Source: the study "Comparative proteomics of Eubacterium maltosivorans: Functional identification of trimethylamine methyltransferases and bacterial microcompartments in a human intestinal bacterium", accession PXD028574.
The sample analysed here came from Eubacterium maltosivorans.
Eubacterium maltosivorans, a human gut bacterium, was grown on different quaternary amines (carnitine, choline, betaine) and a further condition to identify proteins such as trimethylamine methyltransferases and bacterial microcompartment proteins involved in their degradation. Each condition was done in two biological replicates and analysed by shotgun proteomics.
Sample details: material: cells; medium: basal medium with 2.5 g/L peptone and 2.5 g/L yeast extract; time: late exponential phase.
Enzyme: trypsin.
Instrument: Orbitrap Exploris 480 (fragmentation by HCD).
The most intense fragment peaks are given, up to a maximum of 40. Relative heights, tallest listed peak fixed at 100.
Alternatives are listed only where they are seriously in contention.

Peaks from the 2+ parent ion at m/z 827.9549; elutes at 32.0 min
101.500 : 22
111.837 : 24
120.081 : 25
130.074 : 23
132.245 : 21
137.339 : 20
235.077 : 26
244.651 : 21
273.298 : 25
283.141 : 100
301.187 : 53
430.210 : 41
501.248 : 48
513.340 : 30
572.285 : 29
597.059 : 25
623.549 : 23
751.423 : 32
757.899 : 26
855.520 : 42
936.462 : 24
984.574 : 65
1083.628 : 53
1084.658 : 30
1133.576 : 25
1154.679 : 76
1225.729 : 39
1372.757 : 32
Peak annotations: immonium F = 120.081; b3 = 283.141; y3 = 301.187; b4 = 430.210; b5 = 501.248; y5 = 513.340; b6 = 572.285; y9 = 984.574; y11 = 1154.679; y12 = 1225.729
Peptide call: PGQFAAVEKVDIVGPK
Confidence in the match: 0.90
Theoretical neutral mass: 1653.9090 Da | Mass error: -8.3 ppm | Cleavages seen: 7 of 15 | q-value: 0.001 | Protein's organism: Eubacterium maltosivorans | Cleavage: one end was not made by the enzyme | Order not fixed by the main ion series: P1-Q3, E8-D11, I12-V13, G14-K16